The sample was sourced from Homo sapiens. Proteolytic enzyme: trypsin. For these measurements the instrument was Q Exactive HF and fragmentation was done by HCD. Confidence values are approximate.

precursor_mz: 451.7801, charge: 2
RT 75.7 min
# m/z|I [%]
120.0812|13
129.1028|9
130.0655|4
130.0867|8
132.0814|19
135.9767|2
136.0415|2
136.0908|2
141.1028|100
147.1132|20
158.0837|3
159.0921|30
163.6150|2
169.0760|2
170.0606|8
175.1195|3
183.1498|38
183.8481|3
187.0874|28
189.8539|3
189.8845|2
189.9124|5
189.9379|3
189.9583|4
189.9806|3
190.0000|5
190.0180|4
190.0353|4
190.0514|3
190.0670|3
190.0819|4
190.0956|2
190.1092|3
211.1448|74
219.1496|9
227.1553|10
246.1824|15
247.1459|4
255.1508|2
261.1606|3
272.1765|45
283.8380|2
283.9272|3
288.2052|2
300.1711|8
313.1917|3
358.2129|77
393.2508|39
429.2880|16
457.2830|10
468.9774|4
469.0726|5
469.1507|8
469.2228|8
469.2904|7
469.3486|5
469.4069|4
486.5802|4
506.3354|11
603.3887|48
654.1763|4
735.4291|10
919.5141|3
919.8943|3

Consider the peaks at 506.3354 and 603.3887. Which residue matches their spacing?
It works out to 97.0533, which fits proline (P) (residue mass 97.0528).

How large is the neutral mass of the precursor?
901.546 Da, i.e. (m/z − 1.00728) × 2.

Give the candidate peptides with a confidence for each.
1. LWPLFVK (95%)

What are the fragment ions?
internal PLF 358.21 | y5 603.39 | a2 272.18 | y3 393.25 | immonium W 159.09 | y1 147.11 | y2 246.18 | immonium F 120.08 | y4 506.34 | internal PLFV 457.28 | y1-H2O 129.10 | b2 300.17 | y1-NH3 130.09

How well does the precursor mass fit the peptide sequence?
Calc. m/z 451.7786, error +3.4 ppm.

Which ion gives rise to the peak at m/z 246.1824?
m/z 246.1824: y2, the last 2 residues (VK), charge 1+.

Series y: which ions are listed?
y1, y2, y3, y4 and y5.